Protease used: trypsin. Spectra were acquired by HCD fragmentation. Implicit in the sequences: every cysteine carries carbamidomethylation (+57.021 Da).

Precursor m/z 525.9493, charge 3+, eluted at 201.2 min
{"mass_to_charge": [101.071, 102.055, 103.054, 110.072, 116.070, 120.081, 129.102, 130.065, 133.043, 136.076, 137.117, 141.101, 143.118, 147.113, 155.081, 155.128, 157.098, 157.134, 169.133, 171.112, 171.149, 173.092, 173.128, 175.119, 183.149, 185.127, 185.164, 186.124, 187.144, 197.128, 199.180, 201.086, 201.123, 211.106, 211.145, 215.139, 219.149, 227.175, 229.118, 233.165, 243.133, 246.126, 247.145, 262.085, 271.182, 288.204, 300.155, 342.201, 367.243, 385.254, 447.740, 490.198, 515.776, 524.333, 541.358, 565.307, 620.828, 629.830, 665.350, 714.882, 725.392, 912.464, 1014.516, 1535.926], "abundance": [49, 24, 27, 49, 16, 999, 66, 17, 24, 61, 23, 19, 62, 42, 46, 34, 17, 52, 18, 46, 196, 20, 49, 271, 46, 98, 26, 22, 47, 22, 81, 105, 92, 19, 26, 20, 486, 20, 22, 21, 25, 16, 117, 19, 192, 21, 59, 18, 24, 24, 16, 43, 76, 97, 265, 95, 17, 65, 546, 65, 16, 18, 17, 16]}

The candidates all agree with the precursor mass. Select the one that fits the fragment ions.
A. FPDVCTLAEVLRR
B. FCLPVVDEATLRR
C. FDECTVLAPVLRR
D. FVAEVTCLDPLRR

Candidate D, FVAEVTCLDPLRR. Matched b and y ions per candidate: 2 for A, 2 for B, 2 for C and 9 for D.

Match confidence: very high
Assignments: 175.119 y1; 541.358 y4; 271.182 y4 2+; 515.776 y8 2+; 565.307 y9 2+; 629.830 y10 2+; 665.350 y11 2+; 714.882 y12 2+; 247.145 b2; 524.333 y4-NH3; 912.464 y7-NH3; 620.828 y10-H2O 2+; 219.149 a2; 143.118 VA-CO internal; 171.112 VA internal; 173.092 AE-CO internal; 173.128 VT-CO internal; 183.149 PL-CO internal; 201.086 AE internal; 201.123 VT internal; 211.106 EV-H2O internal; 211.145 PL internal; 229.118 EV internal; 262.085 TC internal; 300.155 VAE internal; 367.243 PLR internal; 490.198 EVTC internal; 102.055 imm. E; 120.081 imm. F; 133.043 imm. C(cam)